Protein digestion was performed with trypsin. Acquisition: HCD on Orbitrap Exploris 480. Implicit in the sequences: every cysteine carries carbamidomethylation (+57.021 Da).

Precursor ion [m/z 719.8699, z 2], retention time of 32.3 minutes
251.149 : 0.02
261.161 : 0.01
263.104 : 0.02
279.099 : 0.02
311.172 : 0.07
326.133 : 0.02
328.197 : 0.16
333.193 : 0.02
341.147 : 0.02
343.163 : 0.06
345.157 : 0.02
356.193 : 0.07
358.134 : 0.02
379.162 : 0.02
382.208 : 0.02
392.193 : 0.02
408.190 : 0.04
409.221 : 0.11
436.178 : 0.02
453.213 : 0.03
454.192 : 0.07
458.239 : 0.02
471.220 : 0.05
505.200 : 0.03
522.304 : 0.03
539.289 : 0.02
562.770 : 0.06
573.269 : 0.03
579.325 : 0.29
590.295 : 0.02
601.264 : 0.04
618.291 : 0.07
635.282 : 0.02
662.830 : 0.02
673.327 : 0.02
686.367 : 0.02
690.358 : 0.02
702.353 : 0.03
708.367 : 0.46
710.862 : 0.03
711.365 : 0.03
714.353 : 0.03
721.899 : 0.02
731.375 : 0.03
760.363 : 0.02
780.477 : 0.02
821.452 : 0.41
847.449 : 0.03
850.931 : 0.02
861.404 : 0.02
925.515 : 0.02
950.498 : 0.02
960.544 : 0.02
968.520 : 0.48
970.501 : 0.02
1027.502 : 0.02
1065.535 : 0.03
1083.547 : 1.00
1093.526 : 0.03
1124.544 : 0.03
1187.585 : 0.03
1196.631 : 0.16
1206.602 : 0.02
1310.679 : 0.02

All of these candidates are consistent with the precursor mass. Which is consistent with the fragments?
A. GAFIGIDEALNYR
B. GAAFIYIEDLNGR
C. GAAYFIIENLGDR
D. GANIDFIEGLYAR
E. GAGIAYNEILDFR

Pick D, GANIDFIEGLYAR. How many b and y ions does each candidate match? 1 for A, 1 for B, 1 for C, 13 for D and 1 for E.

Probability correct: 99%
Identified fragments: internal-FI = 261.161 | internal-DF = 263.104 | a4 = 328.197 | internal-NID = 343.163 | b4 = 356.193 | y3-NH3 = 392.193 | y3 = 409.221 | b5-H2O = 453.213 | b5-NH3 = 454.192 | b5 = 471.220 | y4 = 522.304 | y5 = 579.325 | a6 = 590.295 | b6-NH3 = 601.264 | b6 = 618.291 | y6-H2O = 690.358 | y6 = 708.367 | p-H2O++ = 710.862 | p-H2O++ 13C = 711.365 | b7-NH3 = 714.353 | b7 = 731.375 | y7 = 821.452 | y8 = 968.520 | y9-H2O = 1065.535 | y9 = 1083.547 | y10 = 1196.631 | y11 = 1310.679